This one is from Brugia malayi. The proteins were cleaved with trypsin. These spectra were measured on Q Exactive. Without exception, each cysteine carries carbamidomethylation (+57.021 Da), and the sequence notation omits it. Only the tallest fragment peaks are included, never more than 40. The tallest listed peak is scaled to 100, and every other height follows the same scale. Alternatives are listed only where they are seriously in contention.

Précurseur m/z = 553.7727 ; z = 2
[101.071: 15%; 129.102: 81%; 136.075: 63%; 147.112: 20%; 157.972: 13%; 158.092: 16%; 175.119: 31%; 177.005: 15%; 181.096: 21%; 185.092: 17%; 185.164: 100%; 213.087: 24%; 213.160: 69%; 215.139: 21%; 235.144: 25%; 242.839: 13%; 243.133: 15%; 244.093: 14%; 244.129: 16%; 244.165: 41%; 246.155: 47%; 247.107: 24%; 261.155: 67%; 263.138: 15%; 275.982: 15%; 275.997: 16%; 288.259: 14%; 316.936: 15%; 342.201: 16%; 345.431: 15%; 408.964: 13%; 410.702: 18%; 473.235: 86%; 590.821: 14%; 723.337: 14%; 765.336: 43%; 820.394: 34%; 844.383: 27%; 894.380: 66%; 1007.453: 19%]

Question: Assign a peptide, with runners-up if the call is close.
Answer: VLEYEPDNK, probability 0.99

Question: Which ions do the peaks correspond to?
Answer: y1-H2O 129.102, immonium Y 136.075, y1 147.112, internal PD-CO 185.092, a2 185.164, internal PD 213.087, b2 213.160, internal LE-CO 215.139, internal LE 243.133, y2-NH3 244.129, y2 261.155, b3 342.201, y4 473.235, y6 765.336, y7 894.380, y8 1007.453

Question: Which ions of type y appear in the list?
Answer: y1, y2, y4, y6, y7 and y8.

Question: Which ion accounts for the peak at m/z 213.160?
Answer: Ion b2 is the peak at m/z 213.160: the first 2 residues (VL), charge 1+.